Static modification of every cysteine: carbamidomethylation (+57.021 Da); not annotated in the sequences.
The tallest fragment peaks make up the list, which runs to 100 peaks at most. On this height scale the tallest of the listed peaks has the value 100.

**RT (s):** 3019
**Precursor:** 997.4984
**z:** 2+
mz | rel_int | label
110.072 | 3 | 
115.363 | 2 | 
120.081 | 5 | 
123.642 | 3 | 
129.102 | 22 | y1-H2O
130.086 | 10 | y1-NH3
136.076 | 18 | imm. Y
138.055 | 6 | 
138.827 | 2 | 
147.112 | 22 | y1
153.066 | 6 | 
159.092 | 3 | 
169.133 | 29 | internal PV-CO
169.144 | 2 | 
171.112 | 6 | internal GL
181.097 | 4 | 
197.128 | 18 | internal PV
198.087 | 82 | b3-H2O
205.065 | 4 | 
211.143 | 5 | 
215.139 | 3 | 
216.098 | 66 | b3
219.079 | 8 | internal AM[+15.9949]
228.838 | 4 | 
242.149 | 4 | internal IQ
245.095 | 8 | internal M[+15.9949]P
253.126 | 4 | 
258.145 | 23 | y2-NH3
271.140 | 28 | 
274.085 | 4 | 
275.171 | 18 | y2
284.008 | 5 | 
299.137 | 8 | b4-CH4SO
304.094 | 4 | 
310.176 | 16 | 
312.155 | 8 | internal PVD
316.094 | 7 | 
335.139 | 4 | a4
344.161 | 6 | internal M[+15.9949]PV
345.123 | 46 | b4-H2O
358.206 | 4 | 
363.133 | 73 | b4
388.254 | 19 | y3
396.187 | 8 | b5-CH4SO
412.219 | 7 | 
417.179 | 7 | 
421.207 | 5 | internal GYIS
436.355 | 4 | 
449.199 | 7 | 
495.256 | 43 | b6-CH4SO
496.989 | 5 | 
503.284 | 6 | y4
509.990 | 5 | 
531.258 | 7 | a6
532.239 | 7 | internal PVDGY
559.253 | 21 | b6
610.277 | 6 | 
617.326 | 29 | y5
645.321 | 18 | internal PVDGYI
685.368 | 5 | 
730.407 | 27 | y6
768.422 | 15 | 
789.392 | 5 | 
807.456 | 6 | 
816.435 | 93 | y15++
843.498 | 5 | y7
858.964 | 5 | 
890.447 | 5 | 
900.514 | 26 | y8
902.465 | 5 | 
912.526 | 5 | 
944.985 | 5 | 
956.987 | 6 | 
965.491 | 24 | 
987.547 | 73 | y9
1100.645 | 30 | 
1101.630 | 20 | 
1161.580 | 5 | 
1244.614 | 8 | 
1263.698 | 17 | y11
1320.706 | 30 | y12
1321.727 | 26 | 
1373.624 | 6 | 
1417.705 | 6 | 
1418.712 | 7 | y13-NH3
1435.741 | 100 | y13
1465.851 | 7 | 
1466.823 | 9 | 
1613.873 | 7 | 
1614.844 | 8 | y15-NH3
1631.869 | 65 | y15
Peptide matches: {"GSAM[+15.9949]PVDGYISGLLNDIQK": "almost certain"}
Chemical formula: C86H140N22O30S; Error: -0.2 ppm; Matched intensity: 74%; Bond coverage: 14 of 18; From protein: Serine/threonine-protein kinase PAK 6 (PAK6, Q9NQU5); Species: Homo sapiens; Observed mass: 1992.982 Da

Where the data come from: Origin (species): Homo sapiens. Enzyme: trypsin. Frag. method: HCD.